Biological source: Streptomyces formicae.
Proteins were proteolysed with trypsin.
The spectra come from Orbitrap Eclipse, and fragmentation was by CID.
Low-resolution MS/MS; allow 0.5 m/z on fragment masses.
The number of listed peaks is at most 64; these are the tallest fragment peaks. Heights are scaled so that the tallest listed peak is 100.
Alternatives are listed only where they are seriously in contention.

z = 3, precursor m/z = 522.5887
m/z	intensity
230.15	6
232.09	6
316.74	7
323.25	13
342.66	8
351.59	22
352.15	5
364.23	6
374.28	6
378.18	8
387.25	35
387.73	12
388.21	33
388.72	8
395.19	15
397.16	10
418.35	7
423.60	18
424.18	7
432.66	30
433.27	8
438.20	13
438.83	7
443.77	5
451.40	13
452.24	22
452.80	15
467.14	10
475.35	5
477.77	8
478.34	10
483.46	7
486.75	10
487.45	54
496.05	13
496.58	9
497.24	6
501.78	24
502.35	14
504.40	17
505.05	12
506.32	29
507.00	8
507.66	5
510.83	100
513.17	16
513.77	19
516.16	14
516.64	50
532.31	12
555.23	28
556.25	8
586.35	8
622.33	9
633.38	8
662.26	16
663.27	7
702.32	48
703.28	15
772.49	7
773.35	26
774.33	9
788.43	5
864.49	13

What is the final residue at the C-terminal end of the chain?
Arginine (R).

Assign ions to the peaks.
y2 +GR = 232.09, y3 +Y = 395.19, y4 +C(cam) = 555.23, y5 +F = 702.32, y5 2+ = 351.59, y6 +A = 773.35, y6 2+ = 387.25, y7 2+ +C(cam) = 467.14, b2 +(tmtpro)-AV = 475.35, b3 +G = 532.31, b4 +T = 633.38, b5 2+ +C(cam) = 397.16, b6 +A = 864.49, b6 2+ = 432.66, b7 2+ +F = 506.32, b8 2+ +C(cam) = 586.35, a3 = 504.40, precursor-H2O 3+ = 516.64, y4 isotope = 556.25, y5 isotope = 703.28, y6 isotope = 774.33

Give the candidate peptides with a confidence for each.
(tmtpro)-AVGTC(cam)AFC(cam)YGR
ID confidence: secure, 99%
Alternatives: -

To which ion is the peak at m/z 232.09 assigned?
The peak at m/z 232.09 is the ion y2, which here means the last 2 residues (GR), charge 1+.